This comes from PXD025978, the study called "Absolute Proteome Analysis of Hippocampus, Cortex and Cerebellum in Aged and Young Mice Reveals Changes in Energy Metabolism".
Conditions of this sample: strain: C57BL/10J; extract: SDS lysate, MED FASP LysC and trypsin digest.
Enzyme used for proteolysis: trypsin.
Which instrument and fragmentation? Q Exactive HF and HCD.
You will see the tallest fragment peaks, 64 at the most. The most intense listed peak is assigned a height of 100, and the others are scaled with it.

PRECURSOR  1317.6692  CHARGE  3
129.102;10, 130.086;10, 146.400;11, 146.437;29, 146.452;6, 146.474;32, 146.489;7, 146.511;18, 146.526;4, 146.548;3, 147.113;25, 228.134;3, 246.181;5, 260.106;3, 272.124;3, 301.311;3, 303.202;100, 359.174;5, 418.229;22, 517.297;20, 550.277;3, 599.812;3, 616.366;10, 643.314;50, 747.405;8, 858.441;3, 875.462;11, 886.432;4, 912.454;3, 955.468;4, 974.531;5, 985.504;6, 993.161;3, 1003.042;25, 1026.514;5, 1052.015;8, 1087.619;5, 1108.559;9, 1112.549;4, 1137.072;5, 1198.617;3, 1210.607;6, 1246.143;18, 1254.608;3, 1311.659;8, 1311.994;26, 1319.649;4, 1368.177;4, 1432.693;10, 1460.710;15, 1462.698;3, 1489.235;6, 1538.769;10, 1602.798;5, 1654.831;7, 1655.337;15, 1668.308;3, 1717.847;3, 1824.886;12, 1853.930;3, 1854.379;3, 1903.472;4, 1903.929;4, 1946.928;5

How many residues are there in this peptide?
Peptide length = 39 residues.

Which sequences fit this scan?
RGTGGVDTAAVGGVFDVSNADRLGFSEVELVQMVVDGVK
Probability: 0.99

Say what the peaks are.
{"303.202": "y3", "643.314": "b7", "1311.994": "precursor-17^3+", "147.113": "y1", "1003.042": "y18^2+", "418.229": "y4", "517.297": "y5", "1246.143": "y23^2+", "1655.337": "y32^2+ isotope", "1460.710": "b16", "1824.886": "b36^2+", "875.462": "y8", "130.086": "y1-17", "1538.769": "b31^2+", "129.102": "y1-18", "616.366": "y6", "1432.693": "b29^2+", "1108.559": "b23^2+", "747.405": "y7", "1311.659": "precursor-18^3+", "1052.015": "b22^2+", "1654.831": "y32^2+", "1210.607": "b25^2+", "1489.235": "b30^2+", "985.504": "b11", "246.181": "y2", "974.531": "y9", "1946.928": "b21", "1087.619": "y10", "359.174": "int. VQM", "1137.072": "b24^2+", "1602.798": "b32^2+", "1368.177": "b28^2+", "886.432": "b10", "1717.847": "b34^2+", "599.812": "b14^2+", "550.277": "b13^2+", "1668.308": "b33^2+", "858.441": "y8-17", "272.124": "int. GVD", "1198.617": "b14", "260.106": "int. QM", "228.134": "int. VQ"}

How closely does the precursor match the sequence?
The m/z should be 1317.6687 in theory, so the error is +0.4 ppm.

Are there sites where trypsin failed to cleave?
Missed after R1 and R22; count 2.

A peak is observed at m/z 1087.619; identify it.
m/z 1087.619 is labelled y10, which refers to the last 10 residues (LVQMVVDGVK), charge 1+.

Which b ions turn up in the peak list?
b7, b10, b11, b13, b14, b16, b21, b22, b23, b24, b25, b28, b29, b30, b31, b32, b33, b34 and b36.